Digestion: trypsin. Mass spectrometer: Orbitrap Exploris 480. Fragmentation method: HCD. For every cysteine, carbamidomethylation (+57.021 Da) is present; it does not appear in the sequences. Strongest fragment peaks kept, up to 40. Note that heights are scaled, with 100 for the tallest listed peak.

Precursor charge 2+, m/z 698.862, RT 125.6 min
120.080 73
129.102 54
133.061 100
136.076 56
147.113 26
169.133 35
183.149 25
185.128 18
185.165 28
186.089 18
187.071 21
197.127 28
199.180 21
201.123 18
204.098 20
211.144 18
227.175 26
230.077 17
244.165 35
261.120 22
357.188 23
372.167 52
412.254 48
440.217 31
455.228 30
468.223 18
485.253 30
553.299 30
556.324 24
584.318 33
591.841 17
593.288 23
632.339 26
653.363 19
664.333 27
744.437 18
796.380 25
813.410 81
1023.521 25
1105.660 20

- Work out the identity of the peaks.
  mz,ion
133.06,y1+ +N
204.10,y2+ +A
261.12,y3+ +G
813.41,y8+
186.09,b2+ +QG
372.17,b3+ +W
485.25,b4+ +L
584.32,b5+ +V
1023.52,b9+
187.07,y2-NH3+
796.38,y8-NH3+
468.22,b4-NH3+
556.32,a5+
440.22,internal PLDN
553.30,internal PLDNL

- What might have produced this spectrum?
  QGWLVPLDNLGAN
Match confidence: very high, 98%

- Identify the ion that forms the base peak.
  Peak at m/z 133.061, assigned y1+: the last residue (N), charge 1+.

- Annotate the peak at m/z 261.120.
  m/z: 261.120 | Ion: y3+ | Description: the last 3 residues (GAN), charge 1+